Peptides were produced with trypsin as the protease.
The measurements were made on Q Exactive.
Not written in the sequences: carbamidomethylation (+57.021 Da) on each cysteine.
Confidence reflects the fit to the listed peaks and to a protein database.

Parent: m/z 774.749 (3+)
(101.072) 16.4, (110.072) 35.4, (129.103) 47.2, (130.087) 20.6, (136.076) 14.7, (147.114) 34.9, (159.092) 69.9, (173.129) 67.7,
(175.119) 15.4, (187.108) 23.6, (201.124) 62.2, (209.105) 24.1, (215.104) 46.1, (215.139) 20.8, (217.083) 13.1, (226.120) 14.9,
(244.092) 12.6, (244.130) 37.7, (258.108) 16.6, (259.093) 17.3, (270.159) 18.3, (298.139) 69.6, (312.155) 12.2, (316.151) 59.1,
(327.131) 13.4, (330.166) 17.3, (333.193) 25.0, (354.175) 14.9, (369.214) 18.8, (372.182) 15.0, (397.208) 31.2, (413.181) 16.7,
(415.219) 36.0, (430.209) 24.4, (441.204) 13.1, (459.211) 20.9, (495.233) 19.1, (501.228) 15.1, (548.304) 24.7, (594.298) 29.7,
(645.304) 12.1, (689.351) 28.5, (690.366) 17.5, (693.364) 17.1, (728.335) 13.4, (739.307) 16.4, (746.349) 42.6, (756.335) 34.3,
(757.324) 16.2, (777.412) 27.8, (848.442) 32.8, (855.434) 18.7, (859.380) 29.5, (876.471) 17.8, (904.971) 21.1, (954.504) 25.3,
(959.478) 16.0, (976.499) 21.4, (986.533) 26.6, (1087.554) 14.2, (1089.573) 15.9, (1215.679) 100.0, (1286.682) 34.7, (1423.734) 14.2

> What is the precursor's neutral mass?
A neutral mass of 2321.225 Da follows from (m/z − 1.00728) × 3.

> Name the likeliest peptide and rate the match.
VDTVVVSAQHAPEITTEELRK, probability 99%

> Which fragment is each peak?
Imm-H (110.07), y1-17 (130.09), y1 (147.11), a2 (187.11), b2 (215.10), b3-18 (298.14), b3 (316.15), b4-18 (397.21), b4 (415.22), b12-17^2 (594.30), y15^2 (855.43), y7 (876.47), y16^2 (904.97), y17^2 (954.50), b11-18 (1089.57), y10 (1215.68), y11 (1286.68), y12 (1423.73)

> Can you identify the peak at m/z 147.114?
At m/z 147.114 the ion is y1, which denotes the last residue (K), charge 1+.

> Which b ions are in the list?
b2, b3 and b4.

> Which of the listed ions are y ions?
y1, y7, y10, y11, y12, y15, y16 and y17.